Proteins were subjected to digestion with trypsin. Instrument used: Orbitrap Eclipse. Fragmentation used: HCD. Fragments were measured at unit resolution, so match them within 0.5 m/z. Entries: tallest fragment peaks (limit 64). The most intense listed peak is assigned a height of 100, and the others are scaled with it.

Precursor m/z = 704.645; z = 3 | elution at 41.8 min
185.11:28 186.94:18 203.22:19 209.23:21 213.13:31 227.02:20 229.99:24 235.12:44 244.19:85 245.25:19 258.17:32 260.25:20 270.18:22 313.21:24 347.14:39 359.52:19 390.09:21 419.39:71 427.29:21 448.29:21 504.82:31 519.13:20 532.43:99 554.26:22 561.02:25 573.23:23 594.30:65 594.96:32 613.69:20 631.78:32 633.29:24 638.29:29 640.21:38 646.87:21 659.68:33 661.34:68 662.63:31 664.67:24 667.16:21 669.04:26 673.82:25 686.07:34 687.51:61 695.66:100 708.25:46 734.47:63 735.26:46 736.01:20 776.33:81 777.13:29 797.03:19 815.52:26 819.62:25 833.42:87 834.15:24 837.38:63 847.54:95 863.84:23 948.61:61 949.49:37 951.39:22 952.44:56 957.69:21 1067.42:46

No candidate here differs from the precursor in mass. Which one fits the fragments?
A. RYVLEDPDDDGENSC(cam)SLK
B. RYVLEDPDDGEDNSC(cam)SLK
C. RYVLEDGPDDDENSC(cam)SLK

C; RYVLEDGPDDDENSC(cam)SLK.

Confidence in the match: near certain, 99%
Peak labels: y2+ 260.25, y3+ 347.14, b3+ or y7++ 419.39, b4+ 532.43, y5+ 594.30, b11++ 638.29, y11++ 640.21, b5+ 661.34, y12++ 669.04, y6+ 708.25, b6+ 776.33, b7+ 833.42, y7+ 837.38, y15++ 847.54, y8+ 952.44, y9+ 1067.42